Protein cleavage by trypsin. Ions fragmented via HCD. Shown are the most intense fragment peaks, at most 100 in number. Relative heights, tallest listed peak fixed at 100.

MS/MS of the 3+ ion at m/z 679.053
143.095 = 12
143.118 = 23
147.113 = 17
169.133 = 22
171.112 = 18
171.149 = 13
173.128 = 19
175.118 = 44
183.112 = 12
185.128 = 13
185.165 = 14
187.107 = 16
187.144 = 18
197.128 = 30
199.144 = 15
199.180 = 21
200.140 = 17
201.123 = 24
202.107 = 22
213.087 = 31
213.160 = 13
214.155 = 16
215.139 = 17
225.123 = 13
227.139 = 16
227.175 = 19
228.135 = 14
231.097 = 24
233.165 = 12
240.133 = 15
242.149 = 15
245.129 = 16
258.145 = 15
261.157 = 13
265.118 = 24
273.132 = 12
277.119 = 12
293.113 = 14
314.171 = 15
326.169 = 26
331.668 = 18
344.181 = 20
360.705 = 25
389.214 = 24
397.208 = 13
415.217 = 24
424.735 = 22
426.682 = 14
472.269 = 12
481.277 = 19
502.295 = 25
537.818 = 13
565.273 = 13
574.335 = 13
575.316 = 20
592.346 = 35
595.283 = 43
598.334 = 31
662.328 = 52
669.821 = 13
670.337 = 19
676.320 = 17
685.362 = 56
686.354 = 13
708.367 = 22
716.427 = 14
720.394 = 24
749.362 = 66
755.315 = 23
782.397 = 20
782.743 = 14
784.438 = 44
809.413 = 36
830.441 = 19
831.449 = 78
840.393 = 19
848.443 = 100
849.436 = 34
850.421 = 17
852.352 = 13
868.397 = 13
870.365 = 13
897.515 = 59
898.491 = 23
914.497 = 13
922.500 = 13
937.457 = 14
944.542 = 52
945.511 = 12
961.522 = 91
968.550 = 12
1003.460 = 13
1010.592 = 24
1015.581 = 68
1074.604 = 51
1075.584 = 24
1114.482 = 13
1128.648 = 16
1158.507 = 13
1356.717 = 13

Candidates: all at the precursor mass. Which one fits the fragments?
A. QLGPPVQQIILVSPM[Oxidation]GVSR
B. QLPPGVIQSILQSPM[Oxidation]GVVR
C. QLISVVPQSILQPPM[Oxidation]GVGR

A: QLGPPVQQIILVSPM[Oxidation]GVSR.

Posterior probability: 99%
Annotation: y1 at 175.118 | a2 at 214.155 | b2-NH3 at 225.123 | b2 at 242.149 | y2-NH3 at 245.129 | y6++ at 331.668 | y5 at 565.273 | b6-H2O at 574.335 | b6-NH3 at 575.316 | b6 at 592.346 | y6-CH4SO at 598.334 | y6 at 662.328 | y7-CH4SO at 685.362 | b7 at 720.394 | y7 at 749.362 | b8-H2O at 830.441 | b8-NH3 at 831.449 | y8 at 848.443 | y17++ at 897.515 | y18-NH3++ at 945.511 | y9 at 961.522 | y10 at 1074.604